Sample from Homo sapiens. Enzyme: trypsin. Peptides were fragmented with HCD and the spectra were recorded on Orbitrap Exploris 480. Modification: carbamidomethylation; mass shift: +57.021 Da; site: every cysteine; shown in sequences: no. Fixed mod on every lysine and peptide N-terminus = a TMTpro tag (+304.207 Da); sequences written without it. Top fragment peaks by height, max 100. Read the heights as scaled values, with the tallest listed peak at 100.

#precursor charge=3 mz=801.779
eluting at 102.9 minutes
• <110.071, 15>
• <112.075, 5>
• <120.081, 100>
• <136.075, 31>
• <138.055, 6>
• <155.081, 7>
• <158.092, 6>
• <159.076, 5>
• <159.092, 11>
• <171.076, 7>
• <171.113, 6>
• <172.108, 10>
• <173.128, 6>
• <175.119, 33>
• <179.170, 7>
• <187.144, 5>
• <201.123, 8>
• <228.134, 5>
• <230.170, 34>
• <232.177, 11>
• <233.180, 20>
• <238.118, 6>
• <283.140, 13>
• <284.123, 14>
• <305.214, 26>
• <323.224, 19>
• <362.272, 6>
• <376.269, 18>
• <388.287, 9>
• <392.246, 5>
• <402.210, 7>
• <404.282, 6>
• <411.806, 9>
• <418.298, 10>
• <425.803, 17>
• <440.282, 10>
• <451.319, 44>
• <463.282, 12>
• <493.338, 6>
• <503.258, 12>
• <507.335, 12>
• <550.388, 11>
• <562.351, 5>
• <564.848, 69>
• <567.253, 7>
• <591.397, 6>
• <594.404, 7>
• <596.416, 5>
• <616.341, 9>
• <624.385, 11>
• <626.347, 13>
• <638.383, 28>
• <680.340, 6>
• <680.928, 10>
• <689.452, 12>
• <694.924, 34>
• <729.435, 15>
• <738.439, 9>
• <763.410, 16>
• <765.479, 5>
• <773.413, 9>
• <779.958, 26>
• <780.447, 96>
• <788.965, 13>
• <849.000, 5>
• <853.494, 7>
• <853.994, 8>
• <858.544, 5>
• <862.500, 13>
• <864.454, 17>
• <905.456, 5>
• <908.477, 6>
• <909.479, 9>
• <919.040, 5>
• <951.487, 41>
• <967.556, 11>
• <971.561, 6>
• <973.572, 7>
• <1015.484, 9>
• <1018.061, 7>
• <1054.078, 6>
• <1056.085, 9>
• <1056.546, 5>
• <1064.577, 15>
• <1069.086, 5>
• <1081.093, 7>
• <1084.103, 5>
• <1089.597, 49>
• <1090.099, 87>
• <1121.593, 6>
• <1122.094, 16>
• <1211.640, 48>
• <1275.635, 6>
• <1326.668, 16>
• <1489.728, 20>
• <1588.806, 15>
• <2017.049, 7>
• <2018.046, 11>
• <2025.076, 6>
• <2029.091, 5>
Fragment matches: -
Likeliest peptide: no reliable match